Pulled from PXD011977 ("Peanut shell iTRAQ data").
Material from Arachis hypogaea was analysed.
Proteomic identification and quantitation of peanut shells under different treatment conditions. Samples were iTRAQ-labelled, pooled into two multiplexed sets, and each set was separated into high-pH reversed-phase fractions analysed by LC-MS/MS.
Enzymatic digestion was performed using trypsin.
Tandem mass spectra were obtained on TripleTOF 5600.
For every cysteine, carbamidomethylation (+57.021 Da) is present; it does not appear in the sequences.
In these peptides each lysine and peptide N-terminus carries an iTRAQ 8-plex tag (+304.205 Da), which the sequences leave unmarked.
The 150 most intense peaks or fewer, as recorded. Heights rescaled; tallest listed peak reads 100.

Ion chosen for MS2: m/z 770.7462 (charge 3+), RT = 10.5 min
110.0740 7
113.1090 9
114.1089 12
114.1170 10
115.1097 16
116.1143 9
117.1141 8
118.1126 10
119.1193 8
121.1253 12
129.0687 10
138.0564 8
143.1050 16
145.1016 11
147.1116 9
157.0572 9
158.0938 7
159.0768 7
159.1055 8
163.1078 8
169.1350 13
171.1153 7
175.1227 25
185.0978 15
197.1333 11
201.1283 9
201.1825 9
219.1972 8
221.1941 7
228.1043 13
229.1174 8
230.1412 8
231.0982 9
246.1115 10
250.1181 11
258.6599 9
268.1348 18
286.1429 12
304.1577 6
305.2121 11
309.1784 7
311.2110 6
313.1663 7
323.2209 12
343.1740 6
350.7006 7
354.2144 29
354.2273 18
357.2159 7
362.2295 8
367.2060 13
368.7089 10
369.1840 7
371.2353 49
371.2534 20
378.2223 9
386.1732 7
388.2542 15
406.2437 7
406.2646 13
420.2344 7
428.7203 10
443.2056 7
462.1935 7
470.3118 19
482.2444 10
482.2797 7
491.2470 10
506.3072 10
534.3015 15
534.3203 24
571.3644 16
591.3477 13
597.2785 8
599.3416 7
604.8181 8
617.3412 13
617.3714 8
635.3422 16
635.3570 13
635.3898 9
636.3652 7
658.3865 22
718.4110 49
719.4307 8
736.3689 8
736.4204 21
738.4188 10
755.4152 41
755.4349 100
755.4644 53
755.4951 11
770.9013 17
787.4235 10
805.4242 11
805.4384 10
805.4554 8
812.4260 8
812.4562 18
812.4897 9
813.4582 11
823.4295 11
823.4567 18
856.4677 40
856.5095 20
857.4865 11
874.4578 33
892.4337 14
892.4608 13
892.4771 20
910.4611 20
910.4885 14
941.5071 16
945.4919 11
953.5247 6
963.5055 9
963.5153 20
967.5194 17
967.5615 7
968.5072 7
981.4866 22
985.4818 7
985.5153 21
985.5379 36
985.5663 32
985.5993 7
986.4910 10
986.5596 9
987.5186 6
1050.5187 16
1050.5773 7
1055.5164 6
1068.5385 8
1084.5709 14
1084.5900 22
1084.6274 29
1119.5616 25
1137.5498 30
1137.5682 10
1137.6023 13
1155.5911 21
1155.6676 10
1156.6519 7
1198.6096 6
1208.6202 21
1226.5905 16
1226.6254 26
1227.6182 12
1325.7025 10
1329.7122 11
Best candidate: TQTTSSASSAVETPSTVPVR (prob. 99%)
Mass error: +6.5 ppm | Intensity explained: 41% | Bonds covered: 18 of 19 | Observed mass: 2309.217 Da | Order taken from the database: P18-V19
Peak labels: y7 at 755.4349; y3 at 371.2353; b4-H2O at 718.4110; y9 at 985.5379; y3-NH3 at 354.2144; b10 at 1226.6254; y1 at 175.1227; b2 at 534.3203; y6 at 658.3865; y10 at 1084.5900; b10-H2O at 1208.6202; b4 at 736.4204; b9 at 1155.5911; y8 at 856.5095; y4 at 470.3118; b5 at 823.4567; y9-H2O at 967.5194; b8-H2O at 1050.5187; tag reporter at 115.1097; y5 at 571.3644; y10-NH3²⁺ at 534.3015; b6 at 910.4885; b1 at 406.2646; b3 at 635.3570; b6-H2O at 892.4608; tag reporter at 114.1089; internal TPS at 286.1429; b10 iso1 at 1227.6182; y13 at 1329.7122; whole tag at 305.2121; b9-H2O at 1137.5682; b11 at 1325.7025; b5-H2O at 805.4384; tag reporter at 114.1170; tag reporter at 118.1126; y11 at 1155.6676; internal SSA at 246.1115; y7-NH3 at 738.4188; y7²⁺ at 378.2223; tag reporter at 113.1090; tag reporter at 116.1143; b7-H2O at 963.5055; b8 at 1068.5385; tag reporter at 117.1141; tag reporter at 119.1193; b3-H2O at 617.3714; y9-NH3 at 968.5072; y1-NH3 at 158.0938; y8-NH3²⁺ at 420.2344; b3 iso1 at 636.3652